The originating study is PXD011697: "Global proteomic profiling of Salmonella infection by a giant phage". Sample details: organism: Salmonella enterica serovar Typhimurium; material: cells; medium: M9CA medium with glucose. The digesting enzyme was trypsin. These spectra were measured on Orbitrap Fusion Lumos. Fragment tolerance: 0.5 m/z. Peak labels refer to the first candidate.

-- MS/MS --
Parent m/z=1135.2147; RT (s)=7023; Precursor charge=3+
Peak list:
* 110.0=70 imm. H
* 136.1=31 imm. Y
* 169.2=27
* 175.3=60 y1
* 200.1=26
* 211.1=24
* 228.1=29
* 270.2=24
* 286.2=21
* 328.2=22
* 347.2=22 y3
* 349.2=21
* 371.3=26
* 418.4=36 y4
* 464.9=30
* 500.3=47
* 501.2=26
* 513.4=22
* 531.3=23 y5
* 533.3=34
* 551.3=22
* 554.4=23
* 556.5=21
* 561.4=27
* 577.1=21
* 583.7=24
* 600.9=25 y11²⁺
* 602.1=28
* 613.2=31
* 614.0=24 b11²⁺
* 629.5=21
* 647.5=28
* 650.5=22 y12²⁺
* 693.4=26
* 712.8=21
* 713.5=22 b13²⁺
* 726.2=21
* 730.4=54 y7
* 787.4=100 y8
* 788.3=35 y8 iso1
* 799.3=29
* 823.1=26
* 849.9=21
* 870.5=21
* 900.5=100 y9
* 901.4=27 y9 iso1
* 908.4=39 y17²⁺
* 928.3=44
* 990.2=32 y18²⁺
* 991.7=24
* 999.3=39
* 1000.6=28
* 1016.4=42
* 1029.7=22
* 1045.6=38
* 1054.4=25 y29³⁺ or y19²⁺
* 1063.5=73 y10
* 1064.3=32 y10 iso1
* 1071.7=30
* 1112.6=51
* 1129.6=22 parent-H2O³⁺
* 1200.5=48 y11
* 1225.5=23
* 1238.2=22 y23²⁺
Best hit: [+43.0058]-AEDRDAVEALLAQYGLADC[+57.0215]VHYLGQALAGDR
Estimated confidence: 35%
Neutral mass: 3402.622 Da